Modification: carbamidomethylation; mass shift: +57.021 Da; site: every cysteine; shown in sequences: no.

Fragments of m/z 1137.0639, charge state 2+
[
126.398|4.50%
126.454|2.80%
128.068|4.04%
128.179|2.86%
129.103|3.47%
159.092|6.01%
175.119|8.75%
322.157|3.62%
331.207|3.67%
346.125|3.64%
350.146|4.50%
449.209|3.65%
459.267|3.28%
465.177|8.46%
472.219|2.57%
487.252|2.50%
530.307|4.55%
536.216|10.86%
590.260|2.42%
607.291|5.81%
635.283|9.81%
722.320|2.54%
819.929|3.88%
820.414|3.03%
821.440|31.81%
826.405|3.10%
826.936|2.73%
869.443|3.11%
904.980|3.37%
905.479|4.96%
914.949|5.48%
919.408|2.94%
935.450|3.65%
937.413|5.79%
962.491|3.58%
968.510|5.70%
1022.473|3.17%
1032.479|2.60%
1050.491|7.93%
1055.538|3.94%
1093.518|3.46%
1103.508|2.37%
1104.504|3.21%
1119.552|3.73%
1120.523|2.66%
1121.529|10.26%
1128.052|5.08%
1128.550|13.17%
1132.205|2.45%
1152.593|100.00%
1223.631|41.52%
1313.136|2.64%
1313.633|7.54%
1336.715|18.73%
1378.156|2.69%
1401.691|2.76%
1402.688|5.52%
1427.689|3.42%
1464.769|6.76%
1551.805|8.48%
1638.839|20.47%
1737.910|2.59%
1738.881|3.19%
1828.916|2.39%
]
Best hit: WYDAVSSQLAPSFPGHAQGVR
Certainty: very high, 99%
Precursor error: +4.7 ppm
Share of listed intensity explained: 79%
Measured neutral mass: 2272.113 Da
Peaks accounted for: 175.119 y1; 331.207 y3; 459.267 y4; 530.307 y5; 821.440 y8; 968.510 y9; 1055.538 y10; 1152.593 y11; 1223.631 y12; 1336.715 y13; 1464.769 y14; 1551.805 y15; 1638.839 y16; 819.929 y16++; 1737.910 y17; 904.980 y18++; 962.491 y19++; 350.146 b2; 465.177 b3; 536.216 b4; 635.283 b5; 722.320 b6; 937.413 b8; 1050.491 b9; 1121.529 b10; 919.408 b8-H2O; 1032.479 b9-H2O; 1103.508 b10-H2O; 1104.504 b10-NH3; 322.157 a2; 607.291 a5; 1128.052 precursor-H2O++; 1128.550 precursor-NH3++; 159.092 immonium W; 905.479 y18++ 13C

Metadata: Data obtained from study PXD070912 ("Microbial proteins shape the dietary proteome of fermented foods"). Conditions of this sample: material: tempeh; extract: SDS lysate, S-Trap tryptic peptides. Enzyme: trypsin. Which instrument and fragmentation? Orbitrap Exploris 480 and HCD.